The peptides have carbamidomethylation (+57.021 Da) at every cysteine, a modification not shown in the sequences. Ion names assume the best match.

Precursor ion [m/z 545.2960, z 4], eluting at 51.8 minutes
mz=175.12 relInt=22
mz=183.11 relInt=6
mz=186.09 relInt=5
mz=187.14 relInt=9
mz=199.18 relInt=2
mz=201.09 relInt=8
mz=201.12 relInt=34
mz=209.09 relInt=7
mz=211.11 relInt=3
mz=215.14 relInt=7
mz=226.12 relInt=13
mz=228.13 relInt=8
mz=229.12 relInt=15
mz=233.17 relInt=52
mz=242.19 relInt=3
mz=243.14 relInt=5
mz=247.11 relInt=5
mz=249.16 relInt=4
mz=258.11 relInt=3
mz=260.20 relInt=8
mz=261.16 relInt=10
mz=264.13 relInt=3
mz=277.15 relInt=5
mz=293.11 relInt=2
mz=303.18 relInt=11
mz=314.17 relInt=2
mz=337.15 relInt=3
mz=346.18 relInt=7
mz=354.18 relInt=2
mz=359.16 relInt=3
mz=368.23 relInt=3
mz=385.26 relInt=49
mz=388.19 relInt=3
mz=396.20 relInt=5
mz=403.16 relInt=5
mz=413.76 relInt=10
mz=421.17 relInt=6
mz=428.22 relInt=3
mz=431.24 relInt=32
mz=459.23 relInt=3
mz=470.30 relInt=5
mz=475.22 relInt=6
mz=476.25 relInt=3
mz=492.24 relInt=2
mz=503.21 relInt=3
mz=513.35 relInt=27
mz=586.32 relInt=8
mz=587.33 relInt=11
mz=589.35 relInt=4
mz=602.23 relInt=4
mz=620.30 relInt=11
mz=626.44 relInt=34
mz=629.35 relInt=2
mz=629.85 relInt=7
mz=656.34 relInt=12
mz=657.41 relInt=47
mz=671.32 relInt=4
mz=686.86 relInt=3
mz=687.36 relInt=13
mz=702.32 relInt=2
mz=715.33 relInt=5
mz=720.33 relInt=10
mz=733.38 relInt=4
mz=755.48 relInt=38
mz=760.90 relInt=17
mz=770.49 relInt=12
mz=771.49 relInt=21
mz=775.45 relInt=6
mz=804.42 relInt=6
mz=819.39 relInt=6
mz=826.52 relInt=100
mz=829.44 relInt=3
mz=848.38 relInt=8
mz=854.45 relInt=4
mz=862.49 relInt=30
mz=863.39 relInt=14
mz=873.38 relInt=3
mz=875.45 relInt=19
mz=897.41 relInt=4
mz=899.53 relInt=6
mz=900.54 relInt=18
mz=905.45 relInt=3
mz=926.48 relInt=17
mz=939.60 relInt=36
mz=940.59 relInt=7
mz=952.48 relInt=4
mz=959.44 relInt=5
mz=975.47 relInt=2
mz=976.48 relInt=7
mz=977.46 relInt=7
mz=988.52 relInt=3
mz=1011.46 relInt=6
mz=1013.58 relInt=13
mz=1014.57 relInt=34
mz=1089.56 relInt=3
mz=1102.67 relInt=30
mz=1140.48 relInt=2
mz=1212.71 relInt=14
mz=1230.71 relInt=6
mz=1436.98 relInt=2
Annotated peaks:
| m/z | ion |
|---|---|
| 175.12 | y(1) |
| 186.09 | internal GQ |
| 201.09 | internal AE |
| 201.12 | a(2) |
| 211.11 | b(2)-18 |
| 229.12 | b(2) |
| 242.19 | internal LK |
| 243.14 | internal NK |
| 249.16 | internal YL-28 |
| 258.11 | internal EQ |
| 277.15 | internal YL |
| 293.11 | internal YE |
| 314.17 | internal LAE |
| 368.23 | y(9)^3 |
| 385.26 | y(3) |
| 403.16 | internal QYE-18 |
| 413.76 | y(7)^2 |
| 421.17 | internal QYE |
| 428.22 | internal NKGQ |
| 470.30 | y(8)^2 |
| 513.35 | y(4) |
| 626.44 | y(5) |
| 656.34 | b(6) |
| 755.48 | y(6) |
| 819.39 | b(7) |
| 826.52 | y(7) |
| 854.45 | y(14)^2 |
| 939.60 | y(8) |
| 1102.67 | y(9) |
| 1212.71 | y(10)-18 |
| 1230.71 | y(10) |
ID: VENKGQYEQYLAELKPLR
Match confidence: 99%
Other candidates: none in contention
PTMs: none
Molecular formula: C98H156N26O30
Theoretical neutral mass: 2177.1481 Da
Mass error: +3.1 ppm
Share of listed intensity explained: 44%
Cleavages seen: 13 of 17
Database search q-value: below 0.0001
Precursor neutral mass: 2177.155 Da
Order taken from the database: V1-E2, N3-K4, G5-Q6, P16-L17

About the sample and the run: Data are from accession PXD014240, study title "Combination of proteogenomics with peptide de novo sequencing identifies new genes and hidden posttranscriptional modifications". The sample analysed here came from Sordaria macrospora. Recorded for this sample: strain: R19027 (wild type); genotype: wild type; genome: PRJNA391581; material: mycelium; time: 7 days; medium: BMM liquid medium; method: trypsin digestion, pH 8. For digestion, trypsin was used.